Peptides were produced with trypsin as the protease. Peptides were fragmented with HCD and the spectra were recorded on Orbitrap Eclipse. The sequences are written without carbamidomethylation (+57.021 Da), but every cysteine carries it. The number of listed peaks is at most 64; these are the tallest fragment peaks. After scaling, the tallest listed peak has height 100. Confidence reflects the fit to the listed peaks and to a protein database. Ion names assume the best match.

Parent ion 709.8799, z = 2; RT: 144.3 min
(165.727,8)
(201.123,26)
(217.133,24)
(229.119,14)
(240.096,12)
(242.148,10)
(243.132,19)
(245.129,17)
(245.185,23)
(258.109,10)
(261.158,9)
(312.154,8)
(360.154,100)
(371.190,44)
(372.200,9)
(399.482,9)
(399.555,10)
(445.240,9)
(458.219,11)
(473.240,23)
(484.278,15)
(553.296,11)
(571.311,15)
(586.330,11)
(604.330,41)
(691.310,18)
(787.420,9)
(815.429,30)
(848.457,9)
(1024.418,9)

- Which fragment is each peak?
  b2+ (243.132) | y2+ (245.185) | int PFD (360.154) | b3+ (371.190) | int LSPF (445.240) | int PFDL (473.240) | b4+ (484.278) | b5-H2O+ (553.296) | b5+ (571.311) | y5-H2O+ (586.330) | y5+ (604.330) | b7+ (815.429) | y7+ (848.457)

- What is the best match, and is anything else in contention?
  {"IEQLSPFPFDLL": "fairly confident", "LEQISPFPFDLI": "doubtful"}

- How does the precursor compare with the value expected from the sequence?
  The error is -2.9 ppm, given a calculated m/z of 709.8819.

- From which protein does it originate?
  2-oxoglutarate dehydrogenase complex component E1 (H671_1g1694, A0A061IPE2), residues 959 to 970; number of other genes with the same peptide: 4.

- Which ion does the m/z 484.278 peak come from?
  The signal at m/z 484.278 is annotated b4+: the first 4 residues (IEQL), charge 1+.